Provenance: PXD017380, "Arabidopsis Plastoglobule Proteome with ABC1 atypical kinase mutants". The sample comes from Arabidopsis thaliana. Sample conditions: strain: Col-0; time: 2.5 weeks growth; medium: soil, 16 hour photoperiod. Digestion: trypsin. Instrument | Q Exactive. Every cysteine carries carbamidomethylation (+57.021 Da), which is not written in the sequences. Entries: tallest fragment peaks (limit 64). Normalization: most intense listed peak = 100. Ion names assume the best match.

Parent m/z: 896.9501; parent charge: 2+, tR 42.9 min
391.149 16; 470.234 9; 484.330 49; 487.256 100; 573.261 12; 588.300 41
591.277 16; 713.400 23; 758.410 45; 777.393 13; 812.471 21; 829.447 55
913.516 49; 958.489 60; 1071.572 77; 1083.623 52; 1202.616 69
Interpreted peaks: 487.26 is y4, 588.30 is y5 +T, 758.41 is y7 +GL, 829.45 is y8 +A, 958.49 is y9 +E, 1071.57 is y10 +L, 1202.62 is y11 +M, 591.28 is b5
Candidates, best first: {"SLFNEMLEAGLTPNEK": "90%"}
Modified residues: none; Formula: C78H125N19O27S; Error: +8.0 ppm; Matched intensity: 65%; Bonds covered: 7 of 15; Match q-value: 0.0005; Source protein: Pentatricopeptide repeat-containing protein At5g46580, chloroplastic (At5g46580, Q9LS25); Protein positions: 347-362; Taxon: Arabidopsis thaliana; Observed mass: 1791.886 Da